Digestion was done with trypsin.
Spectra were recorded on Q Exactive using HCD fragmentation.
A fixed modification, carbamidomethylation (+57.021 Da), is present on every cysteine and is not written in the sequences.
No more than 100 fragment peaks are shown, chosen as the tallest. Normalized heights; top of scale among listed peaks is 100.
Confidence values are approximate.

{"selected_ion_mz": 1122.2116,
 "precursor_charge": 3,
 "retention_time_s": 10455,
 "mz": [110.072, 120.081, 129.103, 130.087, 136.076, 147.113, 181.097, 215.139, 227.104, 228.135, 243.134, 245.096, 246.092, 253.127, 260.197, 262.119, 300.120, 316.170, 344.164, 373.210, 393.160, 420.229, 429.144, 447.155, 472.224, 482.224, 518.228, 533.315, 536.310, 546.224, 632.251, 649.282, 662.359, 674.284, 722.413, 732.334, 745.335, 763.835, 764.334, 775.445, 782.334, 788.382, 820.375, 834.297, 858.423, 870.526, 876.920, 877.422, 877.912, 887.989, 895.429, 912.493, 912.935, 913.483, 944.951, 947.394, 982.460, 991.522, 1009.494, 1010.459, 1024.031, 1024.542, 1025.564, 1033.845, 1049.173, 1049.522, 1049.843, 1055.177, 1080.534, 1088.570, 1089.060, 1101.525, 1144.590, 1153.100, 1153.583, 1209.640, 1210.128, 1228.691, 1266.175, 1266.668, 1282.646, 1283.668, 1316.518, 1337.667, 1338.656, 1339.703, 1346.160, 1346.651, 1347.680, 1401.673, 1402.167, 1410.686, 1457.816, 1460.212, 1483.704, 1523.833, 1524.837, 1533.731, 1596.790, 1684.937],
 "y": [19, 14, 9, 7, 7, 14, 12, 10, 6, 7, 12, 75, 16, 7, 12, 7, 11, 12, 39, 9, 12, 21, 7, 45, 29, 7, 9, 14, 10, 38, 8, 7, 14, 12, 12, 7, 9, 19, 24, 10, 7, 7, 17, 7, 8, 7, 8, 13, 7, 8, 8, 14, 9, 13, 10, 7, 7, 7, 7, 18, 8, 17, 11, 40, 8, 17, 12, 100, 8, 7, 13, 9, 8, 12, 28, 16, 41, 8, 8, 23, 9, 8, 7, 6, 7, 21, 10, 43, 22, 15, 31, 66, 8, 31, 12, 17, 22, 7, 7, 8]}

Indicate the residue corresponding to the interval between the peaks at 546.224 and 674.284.
The observed gap, 128.060, agrees with the residue mass of glutamine (Q), 128.059.

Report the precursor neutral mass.
Neutral mass: 3363.613 Da; formula: (m/z − 1.00728) × 3.

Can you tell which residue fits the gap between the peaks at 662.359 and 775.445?
The residue matching the gap of 113.086 is leucine or isoleucine (L/I), residue mass 113.084.

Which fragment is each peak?
y1 +K	147.11
y2 +L	260.20
y3 +C	420.23
y4 +I	533.32
y5 +E	662.36
y6 +L	775.45
y7 +H	912.49
y8 +L	1025.56
y12	1339.70
y14 +IA	1523.83
y19++	1024.03
y20++ +E	1088.57
y21++ +E	1153.10
y22++ +I	1209.64
y23++ +I	1266.18
y24++ +C	1346.16
b3 +SDP	300.12
b4 +M[Oxidation]	447.16
b5 +V	546.22
b6 +Q	674.28
b7 +C	834.30
b8 +I	947.39
y1-H2O	129.10
y1-NH3	130.09
y24-NH3++	1337.67
y25-NH3++	1401.67
b4-H2O	429.14
b5-CH4SO	482.22
a5	518.23
PM[Oxidation]V internal	344.16
PM[Oxidation]VQ internal	472.22
PM[Oxidation]VQC internal	632.25
PM[Oxidation]VQCI internal	745.34
imm. H	110.07
y19++ isotope	1024.54
y23++ isotope	1266.67
y25-NH3++ isotope	1402.17
y14 isotope	1524.84

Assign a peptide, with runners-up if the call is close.
SDPM[Oxidation]VQCIIEESGEHIIAGAGELHLEICLK
Estimated probability: 99%

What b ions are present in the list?
b3, b4, b5, b6, b7 and b8.

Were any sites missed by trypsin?
No site was missed.